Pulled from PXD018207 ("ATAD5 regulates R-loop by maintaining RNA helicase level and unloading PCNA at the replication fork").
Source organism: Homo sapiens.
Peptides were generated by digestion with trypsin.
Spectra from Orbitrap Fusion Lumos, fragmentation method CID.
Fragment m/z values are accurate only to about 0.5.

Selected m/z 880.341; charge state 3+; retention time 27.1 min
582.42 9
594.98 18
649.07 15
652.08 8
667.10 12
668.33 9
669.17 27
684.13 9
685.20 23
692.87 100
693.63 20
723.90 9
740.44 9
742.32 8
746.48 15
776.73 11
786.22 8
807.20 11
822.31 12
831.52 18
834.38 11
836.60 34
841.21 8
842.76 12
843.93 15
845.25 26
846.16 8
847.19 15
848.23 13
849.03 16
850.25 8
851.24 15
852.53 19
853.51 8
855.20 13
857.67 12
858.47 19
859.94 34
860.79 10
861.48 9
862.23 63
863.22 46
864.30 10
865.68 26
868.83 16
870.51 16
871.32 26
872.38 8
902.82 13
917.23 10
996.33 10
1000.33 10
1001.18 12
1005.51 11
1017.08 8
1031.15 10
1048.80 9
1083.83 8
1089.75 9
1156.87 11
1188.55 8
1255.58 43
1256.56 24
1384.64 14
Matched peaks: y4 at 582.42, y5 at 669.17, y12++ at 692.87, y6 at 740.44, y13++ at 742.32, b6 at 746.48, b7 at 845.25, b7 isotope at 846.16, b8 at 1005.51, y10 at 1188.55, b10 at 1255.58, b10 isotope at 1256.56, y12 at 1384.64
Top hit: TVC(cam)C(cam)KPVC(cam)C(triox)VPVC(cam)C(cam)GAASSC(cam)C(cam)R
Posterior probability: 0.90
Explained intensity: 28%
Bond coverage: 9 of 21
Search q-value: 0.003
Protein: Keratin-associated protein 10-11 (KRTAP10-11, P60412)